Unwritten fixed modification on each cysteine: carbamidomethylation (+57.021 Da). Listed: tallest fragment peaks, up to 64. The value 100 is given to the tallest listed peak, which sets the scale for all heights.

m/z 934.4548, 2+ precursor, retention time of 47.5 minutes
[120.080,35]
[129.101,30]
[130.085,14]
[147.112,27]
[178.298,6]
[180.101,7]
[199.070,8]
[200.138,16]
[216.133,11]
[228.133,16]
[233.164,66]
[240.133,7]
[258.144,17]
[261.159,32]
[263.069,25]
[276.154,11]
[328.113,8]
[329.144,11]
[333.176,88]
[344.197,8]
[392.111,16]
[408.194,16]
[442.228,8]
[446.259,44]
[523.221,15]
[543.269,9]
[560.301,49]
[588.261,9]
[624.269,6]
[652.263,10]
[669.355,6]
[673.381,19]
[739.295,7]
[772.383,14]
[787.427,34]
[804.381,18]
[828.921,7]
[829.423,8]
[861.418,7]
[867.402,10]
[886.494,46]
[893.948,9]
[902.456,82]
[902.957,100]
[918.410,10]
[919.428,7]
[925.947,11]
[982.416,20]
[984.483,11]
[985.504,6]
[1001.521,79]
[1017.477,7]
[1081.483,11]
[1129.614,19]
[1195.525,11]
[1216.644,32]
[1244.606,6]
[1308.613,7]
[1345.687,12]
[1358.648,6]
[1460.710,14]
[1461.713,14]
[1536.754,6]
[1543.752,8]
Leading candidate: FLM[Oxidation]DESKDVNINIGEK
Match probability: 0.99
Modifications: oxidation on M3
Monoisotopic mass: 1866.9033 Da
Bond coverage: 14 of 15
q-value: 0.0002
Precursor neutral mass: 1866.895 Da
Identified fragments:
mz,ion
147.112,y1
276.154,y2
333.176,y3
446.259,y4
560.301,y5
673.381,y6
787.427,y7
886.494,y8
1001.521,y9
1129.614,y10
1216.644,y11
1345.687,y12
1460.710,y13
804.381,y14 2+
261.159,b2
408.194,b3
523.221,b4
652.263,b5
739.295,b6
982.416,b8
1081.483,b9
1195.525,b10
1308.613,b11
129.101,y1-H2O
130.085,y1-NH3
258.144,y2-H2O
543.269,y5-NH3
1543.752,y14-CH4SO
772.383,y14-CH4SO 2+
344.197,b3-CH4SO
588.261,b5-CH4SO
1244.606,b11-CH4SO
1358.648,b12-CH4SO
233.164,a2
624.269,a5
902.456,p-CH4SO 2+
925.947,p-NH3 2+
200.138,internal NI-CO
216.133,internal SK
228.133,internal NI
263.069,internal M[Oxidation]D
329.144,internal DVN
392.111,internal M[Oxidation]DE
442.228,internal DVNI
120.080,imm. F
902.957,p-CH4SO 2+ isotope
1461.713,y13 isotope

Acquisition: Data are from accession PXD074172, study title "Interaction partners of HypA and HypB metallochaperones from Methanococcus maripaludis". This sample is of Methanococcus maripaludis origin. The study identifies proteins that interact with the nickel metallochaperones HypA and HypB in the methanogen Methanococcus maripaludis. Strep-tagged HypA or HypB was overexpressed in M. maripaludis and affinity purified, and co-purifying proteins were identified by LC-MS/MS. Recorded for this sample: material: Strep-Tactin affinity-purified protein complexes. Peptides were generated by digestion with trypsin. Instrument | Orbitrap Fusion Lumos.